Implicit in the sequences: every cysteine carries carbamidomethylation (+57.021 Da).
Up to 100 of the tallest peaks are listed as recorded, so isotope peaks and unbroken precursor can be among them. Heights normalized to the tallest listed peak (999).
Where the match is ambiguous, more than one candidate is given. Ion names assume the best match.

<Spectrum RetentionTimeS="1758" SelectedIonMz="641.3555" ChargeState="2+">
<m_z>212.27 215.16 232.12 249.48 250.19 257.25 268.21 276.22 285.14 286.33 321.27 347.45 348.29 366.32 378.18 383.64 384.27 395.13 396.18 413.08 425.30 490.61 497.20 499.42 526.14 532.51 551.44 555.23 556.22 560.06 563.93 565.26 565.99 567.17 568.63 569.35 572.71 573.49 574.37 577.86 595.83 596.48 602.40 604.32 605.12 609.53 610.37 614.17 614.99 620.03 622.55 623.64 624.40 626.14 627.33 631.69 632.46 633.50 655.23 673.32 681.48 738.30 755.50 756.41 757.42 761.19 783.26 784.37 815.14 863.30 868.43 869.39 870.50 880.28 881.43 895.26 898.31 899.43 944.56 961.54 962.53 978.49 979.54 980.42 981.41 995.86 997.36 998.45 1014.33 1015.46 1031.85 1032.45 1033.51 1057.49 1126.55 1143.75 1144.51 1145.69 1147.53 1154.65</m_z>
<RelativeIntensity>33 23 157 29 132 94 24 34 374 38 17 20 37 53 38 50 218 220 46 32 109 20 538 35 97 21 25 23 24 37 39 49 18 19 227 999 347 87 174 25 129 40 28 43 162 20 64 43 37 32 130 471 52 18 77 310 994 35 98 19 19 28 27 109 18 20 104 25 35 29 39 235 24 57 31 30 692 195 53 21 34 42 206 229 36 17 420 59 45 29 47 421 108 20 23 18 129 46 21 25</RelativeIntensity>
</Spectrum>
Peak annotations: 250.19 (y2 +PK[Label:13C(6)]) | 384.27 (y3 +K[Label:13C(6)]) | 756.41 (y6 +EQD) | 869.39 (y7 +L) | 997.36 (y8 +Q) | 1144.51 (y9 +F) | 572.71 (y9²⁺) | 285.14 (b2 +HF) | 413.08 (b3 +Q) | 526.14 (b4 +L) | 655.23 (b5 +E) | 783.26 (b6 +Q) | 898.31 (b7 +D) | 1032.45 (b8 +K[Label:13C(6)]) | 232.12 (y2-H2O) | 610.37 (y5-NH3) | 738.30 (y6-H2O) | 979.54 (y8-H2O) | 980.42 (y8-NH3) | 1126.55 (y9-H2O) | 395.13 (b3-H2O) | 880.28 (b7-H2O) | 257.25 (a2) | 632.46 (prec-H2O²⁺) | 757.42 (y6 isotope) | 784.37 (b6 isotope) | 870.50 (y7 isotope) | 899.43 (b7 isotope) | 981.41 (y8-NH3 isotope) | 998.45 (y8 isotope) | 1033.51 (b8 isotope) | 1145.69 (y9 isotope)
Hits:
1. HFQLEQDK[Label:13C(6)]PK[Label:13C(6)] (0.99)
PTMs: a heavy SILAC label on K8 and a heavy SILAC label on K10
Chemical formula: C45[13C]12H88N16O17
Explained intensity: 54%
Bonds covered: 8 of 9
From protein: Fatty acid synthase (Fasn, P19096)
Position in protein: 1509-1518
Order not shown by the fragments: P9-K10

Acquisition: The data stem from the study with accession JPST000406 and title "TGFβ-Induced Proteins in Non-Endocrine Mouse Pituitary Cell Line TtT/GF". Organism: Mus musculus. Sample conditions: strain: TtT/GF; material: cultured cells; silac mix: vehicle (light) and SB431542 TGFβ receptor I inhibitor (heavy); fraction: fraction 12. The protease used was trypsin. Data acquired on LTQ Orbitrap. MS2 resolution: low (0.5 m/z tolerance).